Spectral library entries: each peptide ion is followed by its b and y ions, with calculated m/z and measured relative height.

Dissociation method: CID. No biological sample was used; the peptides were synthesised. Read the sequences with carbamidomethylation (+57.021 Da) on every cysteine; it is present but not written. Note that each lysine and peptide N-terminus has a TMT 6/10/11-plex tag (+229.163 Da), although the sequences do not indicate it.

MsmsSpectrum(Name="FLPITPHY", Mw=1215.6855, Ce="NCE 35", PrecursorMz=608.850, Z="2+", peakList={319.140: (0.120, "y2"), 377.239: (0.030, "b1"), 416.193: (0.440, "y3"), 490.323: (0.130, "b2"), 517.241: (0.100, "y4"), 518.313: (1.000, "b7^2"), 587.375: (0.160, "b3"), 700.460: (0.140, "b4"), 727.377: (0.040, "y6"), 801.507: (0.860, "b5"), 840.461: (0.010, "y7"), 898.560: (0.020, "b6")})

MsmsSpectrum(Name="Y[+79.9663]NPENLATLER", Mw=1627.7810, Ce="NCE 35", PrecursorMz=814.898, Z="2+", peakList={304.162: (0.070, "y2"), 417.246: (0.140, "y3"), 473.200: (0.340, "b1"), 518.293: (0.410, "y4"), 521.780: (0.020, "y9^2"), 578.801: (0.010, "y10^2"), 587.243: (1.000, "b2"), 589.330: (0.570, "y5"), 684.296: (0.160, "b3"), 702.414: (0.380, "y6"), 816.457: (0.030, "y7"), 927.381: (0.620, "b5"), 945.500: (0.070, "y8"), 1040.465: (0.530, "b6"), 1042.553: (0.930, "y9"), 1111.502: (0.550, "b7"), 1156.596: (0.400, "y10"), 1212.550: (0.020, "b8"), 1325.634: (0.050, "b9"), 1454.677: (0.440, "b10")})

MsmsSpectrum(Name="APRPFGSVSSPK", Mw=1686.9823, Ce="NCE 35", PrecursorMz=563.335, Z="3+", peakList={188.642: (0.020, "y1^2"), 237.168: (0.110, "y2^2"), 277.684: (0.170, "b3^2"), 280.684: (0.030, "y3^2"), 301.207: (0.200, "b1"), 326.211: (0.030, "b4^2"), 376.276: (0.370, "y1"), 398.260: (0.010, "b2"), 399.745: (0.040, "b5^2"), 428.256: (0.050, "b6^2"), 471.772: (0.240, "b7^2"), 473.328: (1.000, "y2"), 519.295: (0.020, "y8^2"), 521.306: (0.140, "b8^2"), 608.338: (0.340, "b10^2"), 647.393: (0.670, "y4"), 651.414: (0.010, "b4"), 656.864: (0.050, "b11^2"), 694.398: (0.670, "y11^2"), 746.461: (0.130, "y5"), 798.482: (0.020, "b5"), 833.493: (0.050, "y6"), 855.504: (0.020, "b6"), 890.514: (0.060, "y7"), 942.536: (0.020, "b7"), 1041.604: (0.040, "b8"), 1128.636: (0.030, "b9"), 1134.636: (0.090, "y9"), 1215.668: (0.070, "b10")})

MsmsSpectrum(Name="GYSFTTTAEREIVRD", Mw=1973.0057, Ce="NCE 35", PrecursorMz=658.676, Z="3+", peakList={287.192: (0.062, "b1"), 290.146: (0.125, "y2"), 389.214: (0.125, "y3"), 394.225: (0.625, "y6^2"), 450.255: (0.188, "b2"), 458.746: (0.062, "y7^2"), 502.298: (0.375, "y4"), 537.287: (0.438, "b3"), 544.788: (0.312, "y9^2"), 595.312: (0.375, "y10^2"), 631.341: (0.625, "y5"), 645.836: (0.312, "y11^2"), 672.343: (0.250, "b10^2"), 684.355: (0.438, "b4"), 719.370: (0.125, "y12^2"), 736.865: (0.625, "b11^2"), 762.886: (0.250, "y13^2"), 785.403: (0.375, "b5"), 787.442: (0.125, "y6"), 793.407: (1.000, "b12^2"), 842.941: (0.938, "b13^2"), 844.418: (0.500, "y14^2"), 886.451: (0.375, "b6"), 916.485: (0.062, "y7"), 920.991: (0.062, "b14^2"), 987.498: (0.125, "b7"), 1058.536: (0.062, "b8"), 1187.578: (0.250, "b9")})

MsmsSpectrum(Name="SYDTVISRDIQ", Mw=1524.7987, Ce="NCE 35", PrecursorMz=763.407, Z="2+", peakList={317.202: (0.030, "b1"), 480.266: (0.040, "b2"), 523.777: (0.020, "y9^2"), 531.289: (0.010, "y4"), 576.317: (0.100, "b8^2"), 595.292: (0.650, "b3"), 618.321: (0.070, "y5"), 633.830: (1.000, "b9^2"), 690.372: (0.370, "b10^2"), 696.340: (0.080, "b4"), 731.405: (0.160, "y6"), 795.409: (0.130, "b5"), 830.473: (0.040, "y7"), 908.493: (0.150, "b6"), 931.521: (0.550, "y8"), 995.525: (0.030, "b7"), 1046.548: (0.040, "y9"), 1209.611: (0.050, "y10"), 1266.653: (0.010, "b9"), 1379.737: (0.010, "b10")})

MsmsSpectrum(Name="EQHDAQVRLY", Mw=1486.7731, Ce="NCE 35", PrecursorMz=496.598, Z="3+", peakList={182.081: (0.030, "y1"), 295.165: (0.020, "y2"), 312.669: (0.220, "b3^2"), 339.700: (0.020, "y5^2"), 359.213: (0.220, "b1"), 370.182: (1.000, "b4^2"), 405.701: (0.410, "b5^2"), 451.266: (0.140, "y3"), 469.730: (0.180, "b6^2"), 519.264: (0.020, "b7^2"), 550.335: (0.200, "y4"), 565.291: (0.060, "y9^2"), 597.315: (0.070, "b8^2"), 624.330: (0.070, "b3"), 653.857: (0.050, "b9^2"), 678.393: (0.280, "y5"), 739.357: (0.020, "b4"), 749.430: (0.390, "y6"), 810.394: (0.020, "b5"), 864.457: (0.260, "y7")})

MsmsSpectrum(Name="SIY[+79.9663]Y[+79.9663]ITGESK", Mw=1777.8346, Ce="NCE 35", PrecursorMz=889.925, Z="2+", peakList={317.202: (0.110, "b1"), 375.713: (0.040, "y5^2"), 376.276: (0.930, "y1"), 430.286: (0.150, "b2"), 463.308: (1.000, "y2"), 592.350: (0.170, "y3"), 649.372: (0.680, "y4"), 673.316: (0.110, "b3"), 675.285: (0.010, "y8^2"), 750.419: (0.660, "y5"), 863.504: (0.340, "y6"), 916.346: (0.170, "b4"), 1029.430: (0.410, "b5"), 1106.533: (0.100, "y7"), 1130.477: (0.100, "b6"), 1187.499: (0.070, "b7"), 1316.541: (0.650, "b8"), 1349.563: (0.160, "y8"), 1403.573: (0.370, "b9"), 1462.647: (0.130, "y9")})

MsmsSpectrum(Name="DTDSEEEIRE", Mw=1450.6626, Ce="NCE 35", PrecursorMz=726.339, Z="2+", peakList={304.162: (0.020, "y2"), 345.197: (0.150, "b1"), 402.690: (0.020, "y6^2"), 417.246: (0.630, "y3"), 446.245: (0.050, "b2"), 546.288: (0.190, "y4"), 561.272: (1.000, "b3"), 648.304: (0.080, "b4"), 652.812: (0.230, "b9^2"), 675.331: (0.210, "y5"), 777.346: (0.340, "b5"), 804.373: (0.030, "y6"), 891.405: (0.950, "y7"), 906.389: (0.390, "b6"), 1006.432: (0.060, "y8"), 1035.432: (0.850, "b7"), 1107.480: (0.210, "y9"), 1148.516: (0.130, "b8")})

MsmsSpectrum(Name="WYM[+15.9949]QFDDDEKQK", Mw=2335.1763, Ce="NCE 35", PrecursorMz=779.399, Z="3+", peakList={376.276: (0.140, "y1"), 416.250: (0.110, "b1"), 431.300: (0.190, "y3^2"), 495.821: (1.000, "y4^2"), 504.334: (0.070, "y2"), 553.335: (0.820, "y5^2"), 579.313: (0.080, "b2"), 610.848: (0.570, "y6^2"), 668.361: (0.060, "y7^2"), 726.348: (0.100, "b3"), 741.896: (0.100, "y8^2"), 805.925: (0.060, "y9^2"), 854.407: (0.020, "b4"), 861.592: (0.030, "y3"), 879.443: (0.040, "y10^2"), 916.932: (0.060, "b10^2"), 960.974: (0.180, "y11^2"), 980.961: (0.110, "b11^2"), 990.635: (0.060, "y4"), 1001.475: (0.040, "b5"), 1105.662: (0.040, "y5"), 1116.502: (0.180, "b6"), 1220.689: (0.020, "y6"), 1231.529: (0.150, "b7"), 1335.716: (0.010, "y7"), 1346.556: (0.190, "b8"), 1475.599: (0.030, "b9")})

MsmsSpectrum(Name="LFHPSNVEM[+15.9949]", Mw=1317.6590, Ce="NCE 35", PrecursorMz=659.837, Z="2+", peakList={295.096: (0.020, "y2"), 343.254: (0.020, "b1"), 406.237: (0.010, "b5^2"), 463.258: (0.050, "b6^2"), 490.323: (0.050, "b2"), 508.207: (0.010, "y4"), 512.792: (0.190, "b7^2"), 577.314: (0.420, "b8^2"), 595.239: (0.070, "y5"), 627.382: (1.000, "b3"), 692.292: (0.170, "y6"), 811.466: (0.020, "b5"), 829.351: (0.010, "y7"), 925.509: (0.040, "b6"), 1024.578: (0.080, "b7"), 1153.620: (0.030, "b8")})

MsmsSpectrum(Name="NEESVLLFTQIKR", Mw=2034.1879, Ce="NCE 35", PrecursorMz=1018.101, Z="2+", peakList={344.213: (0.110, "b1"), 473.256: (0.250, "b2"), 532.377: (0.070, "y2"), 567.863: (0.030, "y7^2"), 602.298: (0.410, "b3"), 624.406: (0.040, "y8^2"), 645.461: (0.140, "y3"), 673.940: (0.020, "y9^2"), 689.330: (0.390, "b4"), 717.456: (0.150, "y10^2"), 773.519: (0.130, "y4"), 781.977: (0.160, "y11^2"), 788.399: (0.610, "b5"), 846.498: (0.110, "y12^2"), 874.567: (0.340, "y5"), 901.483: (1.000, "b6"), 931.045: (0.370, "b12^2"), 1021.636: (0.090, "y6"), 1134.720: (0.460, "y7"), 1161.635: (0.210, "b8"), 1247.804: (0.540, "y8"), 1262.683: (0.060, "b9"), 1346.872: (0.140, "y9"), 1390.742: (0.050, "b10"), 1433.904: (0.340, "y10"), 1503.826: (0.040, "b11"), 1562.947: (0.210, "y11"), 1691.989: (0.110, "y12"), 1861.083: (0.180, "b12")})

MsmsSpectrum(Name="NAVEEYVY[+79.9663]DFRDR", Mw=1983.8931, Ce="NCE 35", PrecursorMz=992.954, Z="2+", peakList={344.213: (0.030, "b1"), 415.250: (0.040, "b2"), 446.247: (0.010, "y3"), 476.190: (0.010, "y6^2"), 514.319: (0.070, "b3"), 593.315: (0.070, "y4"), 643.361: (0.070, "b4"), 671.777: (0.020, "y9^2"), 708.342: (0.030, "y5"), 736.298: (0.010, "y10^2"), 772.404: (0.120, "b5"), 785.832: (0.010, "y11^2"), 821.351: (0.040, "y12^2"), 848.385: (0.020, "b11^2"), 905.898: (0.080, "b12^2"), 935.467: (1.000, "b6"), 951.372: (0.140, "y6"), 1034.536: (0.070, "b7"), 1050.440: (0.040, "y7"), 1213.504: (0.050, "y8"), 1277.565: (0.030, "b8"), 1342.546: (0.030, "y9"), 1392.592: (0.190, "b9"), 1471.589: (0.020, "y10"), 1570.657: (0.020, "y11"), 1641.694: (0.030, "y12"), 1810.789: (0.090, "b12")})

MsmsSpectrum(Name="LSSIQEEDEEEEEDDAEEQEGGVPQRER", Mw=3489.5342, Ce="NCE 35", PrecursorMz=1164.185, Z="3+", peakList={343.254: (0.030, "b1"), 430.286: (0.020, "b2"), 449.746: (0.120, "y8^2"), 514.268: (0.020, "y9^2"), 517.318: (0.030, "b3"), 578.297: (0.150, "y10^2"), 630.402: (0.060, "b4"), 642.818: (0.130, "y11^2"), 685.374: (0.060, "y5"), 707.339: (0.020, "y12^2"), 742.858: (1.000, "y13^2"), 758.461: (0.050, "b5"), 800.372: (0.650, "y14^2"), 841.464: (0.020, "y7"), 857.885: (0.120, "y15^2"), 887.504: (0.090, "b6"), 898.485: (0.060, "y8"), 922.406: (0.070, "y16^2"), 986.928: (0.120, "y17^2"), 1016.546: (0.080, "b7"), 1051.449: (0.130, "y18^2"), 1115.970: (0.160, "y19^2"), 1131.573: (0.410, "b8"), 1180.491: (0.330, "y20^2"), 1238.005: (0.120, "y21^2"), 1260.616: (0.100, "b9"), 1302.526: (0.090, "y22^2"), 1367.047: (0.020, "y23^2"), 1389.658: (0.140, "b10"), 1413.672: (0.010, "y12"), 1431.077: (0.020, "y24^2"), 1484.709: (0.050, "y13"), 1487.619: (0.050, "y25^2"), 1518.701: (0.100, "b11"), 1531.135: (0.060, "y26^2"), 1574.651: (0.390, "y27^2"), 1594.197: (0.050, "b26^2"), 1599.736: (0.040, "y14"), 1647.744: (0.070, "b12"), 1658.719: (0.240, "b27^2"), 1776.786: (0.060, "b13"), 1891.813: (0.260, "b14")})

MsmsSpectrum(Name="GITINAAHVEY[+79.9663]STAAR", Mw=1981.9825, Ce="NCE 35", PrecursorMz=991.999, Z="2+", peakList={287.192: (0.070, "b1"), 317.193: (0.050, "y3"), 400.276: (0.490, "b2"), 418.241: (0.100, "y4"), 501.323: (0.580, "b3"), 504.295: (0.150, "b8^2"), 505.273: (0.040, "y5"), 553.830: (0.080, "b9^2"), 557.240: (0.060, "y9^2"), 614.407: (0.640, "b4"), 618.351: (0.170, "b10^2"), 628.277: (0.020, "y11^2"), 685.298: (0.080, "y12^2"), 728.450: (0.700, "b5"), 739.866: (0.180, "b11^2"), 741.840: (0.070, "y13^2"), 748.303: (0.630, "y6"), 783.382: (0.070, "b12^2"), 792.364: (0.080, "y14^2"), 799.488: (0.860, "b6"), 833.906: (0.080, "b13^2"), 848.906: (0.060, "y15^2"), 869.424: (0.190, "b14^2"), 870.525: (1.000, "b7"), 877.345: (0.350, "y7"), 904.943: (0.230, "b15^2"), 976.414: (0.740, "y8"), 1007.584: (0.510, "b8"), 1106.652: (0.580, "b9"), 1113.472: (0.880, "y9"), 1184.510: (0.620, "y10"), 1235.695: (0.540, "b10"), 1255.547: (0.640, "y11"), 1369.590: (0.610, "y12"), 1478.724: (0.070, "b11"), 1482.674: (0.230, "y13"), 1565.756: (0.040, "b12"), 1583.721: (0.350, "y14"), 1666.804: (0.020, "b13"), 1696.805: (0.040, "y15"), 1737.841: (0.050, "b14"), 1808.878: (0.210, "b15")})